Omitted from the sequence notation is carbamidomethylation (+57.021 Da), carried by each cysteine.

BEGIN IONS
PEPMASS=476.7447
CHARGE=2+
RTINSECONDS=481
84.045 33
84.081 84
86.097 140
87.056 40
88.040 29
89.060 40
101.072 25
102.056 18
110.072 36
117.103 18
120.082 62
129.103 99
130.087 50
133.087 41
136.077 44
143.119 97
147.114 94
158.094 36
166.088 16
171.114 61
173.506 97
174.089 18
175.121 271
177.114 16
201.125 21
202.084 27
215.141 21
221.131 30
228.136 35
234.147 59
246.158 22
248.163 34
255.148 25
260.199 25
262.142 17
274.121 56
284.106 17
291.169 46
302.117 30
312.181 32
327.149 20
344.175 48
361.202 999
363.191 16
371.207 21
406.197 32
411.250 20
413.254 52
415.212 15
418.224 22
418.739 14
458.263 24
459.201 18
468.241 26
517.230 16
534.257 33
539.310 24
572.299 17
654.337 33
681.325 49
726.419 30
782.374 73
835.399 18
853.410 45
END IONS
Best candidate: VATFQDGSK (near certain)
Molecular formula: C41H65N11O15
Calculated mass: 951.4662 Da
Intensity explained: 28%
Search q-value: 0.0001
Source protein: Rab proteins geranylgeranyltransferase component A (MRS6, P32864)
Precursor neutral mass: 951.475 Da
Residues the ladder does not order: none
Identified fragments: 84.045 -> imm(Q-NH3), 84.081 -> imm(K-NH3), 88.040 -> imm(D), 101.072 -> imm(Q), 120.082 -> imm(F), 129.103 -> y1-H2O, 130.087 -> y1-NH3, 143.119 -> a2, 147.114 -> y1, 171.114 -> b2, 234.147 -> y2, 291.169 -> y3, 406.197 -> y4, 517.230 -> y5-NH3, 534.257 -> y5, 681.325 -> y6, 782.374 -> y7, 835.399 -> y8-H2O, 853.410 -> y8

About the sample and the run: Species: Saccharomyces cerevisiae. Experimental condition: method: nano C18 LC, Orbitrap Fusion DDA, label-free. Proteins were subjected to digestion with trypsin. The method of fragmentation was HCD.